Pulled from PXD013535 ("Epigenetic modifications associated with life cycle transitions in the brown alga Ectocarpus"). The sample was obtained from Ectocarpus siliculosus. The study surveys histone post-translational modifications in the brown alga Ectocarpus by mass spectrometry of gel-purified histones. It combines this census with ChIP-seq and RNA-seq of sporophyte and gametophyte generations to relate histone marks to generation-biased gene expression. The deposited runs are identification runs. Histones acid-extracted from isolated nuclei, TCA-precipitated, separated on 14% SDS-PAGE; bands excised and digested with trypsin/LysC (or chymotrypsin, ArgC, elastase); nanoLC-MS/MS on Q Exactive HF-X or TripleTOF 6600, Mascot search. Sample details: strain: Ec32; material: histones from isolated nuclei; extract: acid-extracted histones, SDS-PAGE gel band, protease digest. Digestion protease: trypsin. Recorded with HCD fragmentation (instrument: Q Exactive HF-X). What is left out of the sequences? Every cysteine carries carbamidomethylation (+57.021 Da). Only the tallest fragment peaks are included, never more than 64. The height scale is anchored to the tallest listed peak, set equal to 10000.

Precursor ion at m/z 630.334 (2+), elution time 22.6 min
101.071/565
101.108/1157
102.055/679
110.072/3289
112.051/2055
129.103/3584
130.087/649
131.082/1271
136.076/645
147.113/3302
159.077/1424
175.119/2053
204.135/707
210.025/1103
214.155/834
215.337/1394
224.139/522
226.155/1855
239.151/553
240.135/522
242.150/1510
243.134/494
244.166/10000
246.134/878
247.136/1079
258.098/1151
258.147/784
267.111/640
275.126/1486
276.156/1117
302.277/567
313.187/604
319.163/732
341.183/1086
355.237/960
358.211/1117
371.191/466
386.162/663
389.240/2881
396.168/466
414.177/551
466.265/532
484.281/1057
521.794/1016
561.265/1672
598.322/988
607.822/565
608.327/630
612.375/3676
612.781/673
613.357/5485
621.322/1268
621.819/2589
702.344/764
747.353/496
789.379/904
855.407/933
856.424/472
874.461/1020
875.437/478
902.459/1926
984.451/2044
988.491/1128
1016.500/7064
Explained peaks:
147.113: y1 +K
244.166: y2 +P
358.211: y3 +N
702.344: b6
789.379: b7 +S
902.459: b8 +L
1016.500: b9 +N
129.103: y1-H2O
130.087: y1-NH3
226.155: y2-H2O
341.183: y3-NH3
239.151: b2-NH3
874.461: a8
621.322: precursor-H2O(2+)
621.819: precursor-NH3(2+)
101.108: imm(K)
102.055: imm(E)
Candidate: VRESTESLNPK (99%)
Chemical formula: C52H90N16O20; Share of listed intensity explained: 42%; Bond coverage: 5 of 10; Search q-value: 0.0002